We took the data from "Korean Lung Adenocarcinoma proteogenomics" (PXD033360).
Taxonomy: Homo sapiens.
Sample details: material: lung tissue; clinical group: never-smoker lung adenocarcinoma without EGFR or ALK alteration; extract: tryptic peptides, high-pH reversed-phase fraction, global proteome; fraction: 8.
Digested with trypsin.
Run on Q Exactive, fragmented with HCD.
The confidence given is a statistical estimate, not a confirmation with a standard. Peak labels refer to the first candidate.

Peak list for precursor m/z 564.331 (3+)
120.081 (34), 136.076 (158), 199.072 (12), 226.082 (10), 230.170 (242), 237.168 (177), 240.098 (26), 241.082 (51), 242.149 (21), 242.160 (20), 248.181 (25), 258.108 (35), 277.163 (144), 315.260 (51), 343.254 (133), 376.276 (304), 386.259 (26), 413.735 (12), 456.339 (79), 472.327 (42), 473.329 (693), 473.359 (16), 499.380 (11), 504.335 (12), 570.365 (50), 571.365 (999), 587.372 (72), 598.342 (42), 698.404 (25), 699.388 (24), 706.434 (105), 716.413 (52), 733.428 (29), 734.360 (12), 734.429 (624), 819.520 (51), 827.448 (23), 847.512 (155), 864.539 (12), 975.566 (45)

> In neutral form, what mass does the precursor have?
The m/z less the proton mass (1.00728), all multiplied by 3, is 1689.971 Da.

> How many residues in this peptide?
Number of residues: 10.

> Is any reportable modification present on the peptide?
Yes, it carries a TMT 6/10/11-plex tag on the N-terminus and a TMT 6/10/11-plex tag on K10.

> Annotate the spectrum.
[(376.28, "y1+"), (473.33, "y2+"), (237.17, "y2++"), (587.37, "y3+"), (716.41, "y4+"), (343.25, "b1+"), (456.34, "b2+"), (571.37, "b3+"), (734.43, "b4+"), (847.51, "b5+"), (975.57, "b6+"), (698.40, "y4-H2O+"), (699.39, "y4-NH3+"), (827.45, "y5-NH3+"), (413.74, "y5-H2O++"), (315.26, "a1+"), (706.43, "a4+"), (819.52, "a5+"), (240.10, "internal-QE-H2O"), (242.15, "internal-LQ"), (258.11, "internal-QE"), (136.08, "Imm-Y"), (230.17, "intact tag")]

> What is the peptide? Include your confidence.
[TMT6plex]-LLDYLQENPK[TMT6plex] - 0.99

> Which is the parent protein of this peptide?
B-cell lymphoma/leukemia 10 (BCL10, O95999), residues 68 to 77.

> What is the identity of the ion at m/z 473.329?
The peak at m/z 473.329 comes from y2+, that is, the last 2 residues (PK), charge 1+.

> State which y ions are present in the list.
y1, y2, y3 and y4.

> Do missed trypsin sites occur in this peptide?
The peptide contains none.